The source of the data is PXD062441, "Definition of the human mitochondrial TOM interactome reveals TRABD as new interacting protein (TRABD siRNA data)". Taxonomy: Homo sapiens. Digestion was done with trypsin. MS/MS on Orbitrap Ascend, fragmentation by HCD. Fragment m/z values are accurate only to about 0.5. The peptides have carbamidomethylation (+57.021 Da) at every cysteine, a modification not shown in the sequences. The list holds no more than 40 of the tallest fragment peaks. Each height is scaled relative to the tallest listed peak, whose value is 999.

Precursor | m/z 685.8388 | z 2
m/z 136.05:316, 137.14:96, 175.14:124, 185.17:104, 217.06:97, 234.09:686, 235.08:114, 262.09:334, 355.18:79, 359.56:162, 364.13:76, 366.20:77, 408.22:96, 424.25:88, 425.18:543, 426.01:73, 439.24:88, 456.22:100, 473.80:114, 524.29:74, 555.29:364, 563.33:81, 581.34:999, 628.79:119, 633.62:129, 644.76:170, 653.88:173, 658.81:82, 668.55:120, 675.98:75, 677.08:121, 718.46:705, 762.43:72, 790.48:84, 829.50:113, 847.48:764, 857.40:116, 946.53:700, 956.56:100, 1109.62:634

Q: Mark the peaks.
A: y1 185.17 | y3 355.18 | y5 581.34 | y6 718.46 | y7 847.48 | y7 2+ 424.25 | y8 946.53 | y8 2+ 473.80 | y9 1109.62 | y9 2+ 555.29 | y10 2+ 628.79 | b2 262.09 | b3 425.18 | b4 524.29 | b6 790.48 | y5-H2O 563.33 | y7-H2O 829.50 | b3-NH3 408.22 | a2 234.09 | a6 762.43 | prec-H2O 2+ 677.08 | imm(Y) 136.05 | b3 isotope 426.01

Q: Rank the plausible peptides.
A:
  NFYVEHPEVAR(+10.01) - 0.99

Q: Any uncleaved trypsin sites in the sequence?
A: It has none.